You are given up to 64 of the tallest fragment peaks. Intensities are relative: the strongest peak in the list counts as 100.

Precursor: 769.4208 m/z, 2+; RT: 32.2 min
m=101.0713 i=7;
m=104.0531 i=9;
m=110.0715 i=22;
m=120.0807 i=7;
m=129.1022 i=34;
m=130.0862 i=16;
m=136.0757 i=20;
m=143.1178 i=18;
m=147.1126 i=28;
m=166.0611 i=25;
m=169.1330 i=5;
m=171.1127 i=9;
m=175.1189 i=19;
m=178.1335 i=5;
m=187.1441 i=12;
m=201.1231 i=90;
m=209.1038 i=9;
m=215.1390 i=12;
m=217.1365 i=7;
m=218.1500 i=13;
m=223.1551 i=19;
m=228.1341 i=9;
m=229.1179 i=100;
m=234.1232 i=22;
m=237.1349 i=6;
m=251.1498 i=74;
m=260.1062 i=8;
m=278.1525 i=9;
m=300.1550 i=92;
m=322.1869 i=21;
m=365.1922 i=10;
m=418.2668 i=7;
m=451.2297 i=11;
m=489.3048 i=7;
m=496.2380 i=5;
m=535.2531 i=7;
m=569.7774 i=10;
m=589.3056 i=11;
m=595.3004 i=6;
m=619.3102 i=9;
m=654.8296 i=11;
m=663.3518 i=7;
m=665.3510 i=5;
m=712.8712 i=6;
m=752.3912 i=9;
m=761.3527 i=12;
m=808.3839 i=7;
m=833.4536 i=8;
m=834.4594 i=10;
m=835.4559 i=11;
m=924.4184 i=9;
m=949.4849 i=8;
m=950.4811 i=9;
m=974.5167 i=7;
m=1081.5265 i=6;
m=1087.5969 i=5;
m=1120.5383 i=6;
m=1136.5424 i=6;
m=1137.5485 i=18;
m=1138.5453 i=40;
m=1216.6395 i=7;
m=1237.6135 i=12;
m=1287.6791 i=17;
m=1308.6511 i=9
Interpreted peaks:
y1	147.1126
y2	218.1500
y4	418.2668
y5	489.3048
y9	974.5167
y10	1087.5969
y11	1216.6395
y12	1287.6791
y13²⁺	712.8712
b2	251.1498
b3	322.1869
b4	451.2297
b7	808.3839
y1-H2O	129.1022
y1-NH3	130.0862
y2-NH3	201.1231
b11-H2O²⁺	595.3004
a2	223.1551
imm Q	101.0713
imm H	110.0715
Likeliest peptide: LHAEIDELQASIAK (highly likely, 90%)
Molecular formula: C67H112N18O23
Precursor error: +8.0 ppm
Explained intensity: 38%
Protein: Uncharacterized protein (PCOR1329_LOCUS75425, A0ABN9XG93)

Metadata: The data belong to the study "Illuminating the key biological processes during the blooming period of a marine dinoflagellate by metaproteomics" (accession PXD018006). This sample is of Prorocentrum donghaiense origin. The sample: material: cells (field phytoplankton); setting: coastal sea, dinoflagellate bloom area; extract: tryptic peptides, high-pH reversed-phase fraction. The protease here was trypsin. Measured on Q Exactive HF (HCD).